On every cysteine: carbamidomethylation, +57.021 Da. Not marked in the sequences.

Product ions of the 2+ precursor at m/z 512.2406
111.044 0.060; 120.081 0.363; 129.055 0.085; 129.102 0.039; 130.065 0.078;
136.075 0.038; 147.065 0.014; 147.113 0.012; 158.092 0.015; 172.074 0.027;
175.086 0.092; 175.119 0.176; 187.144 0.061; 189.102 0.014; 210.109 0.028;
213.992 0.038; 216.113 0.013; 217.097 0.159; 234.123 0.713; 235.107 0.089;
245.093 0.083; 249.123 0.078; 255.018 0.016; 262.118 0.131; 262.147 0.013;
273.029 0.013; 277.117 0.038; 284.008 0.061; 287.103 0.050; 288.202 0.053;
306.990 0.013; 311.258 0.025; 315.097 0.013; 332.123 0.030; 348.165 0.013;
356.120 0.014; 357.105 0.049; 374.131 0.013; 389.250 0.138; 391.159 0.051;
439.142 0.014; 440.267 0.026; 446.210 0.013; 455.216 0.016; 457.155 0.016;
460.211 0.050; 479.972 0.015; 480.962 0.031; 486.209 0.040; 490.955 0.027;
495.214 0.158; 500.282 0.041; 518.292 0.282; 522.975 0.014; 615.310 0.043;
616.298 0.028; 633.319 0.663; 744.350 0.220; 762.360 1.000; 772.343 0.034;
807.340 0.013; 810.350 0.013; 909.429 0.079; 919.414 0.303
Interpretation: NFEDETIR, confident
Modified residues: none | Elemental formula: C43H66N12O17 | Monoisotopic mass: 1022.4669 Da | Mass error: -0.2 ppm | Explained intensity: 69% | Bonds covered: 7 of 7 | Protein match: 2'-5'-oligoadenylate synthase 2 (OAS2, P29728) | Organism: Homo sapiens | Precursor neutral mass: 1022.467 Da
Peak annotations: 120.081 [F immonium]; 158.092 [y1-NH3]; 175.119 [y1]; 234.123 [a2]; 245.093 [b2-NH3]; 249.123 [internal FE-CO]; 262.118 [b2]; 277.117 [internal FE]; 288.202 [y2]; 374.131 [b3-NH3]; 389.250 [y3]; 391.159 [b3]; 446.210 [y7-H2O^2]; 455.216 [y7^2]; 500.282 [y4-H2O]; 518.292 [y4]; 615.310 [y5-H2O]; 616.298 [y5-NH3]; 633.319 [y5]; 744.350 [y6-H2O]; 762.360 [y6]; 909.429 [y7]

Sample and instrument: The biological source of the sample is Homo sapiens. Which fragmentation method? HCD.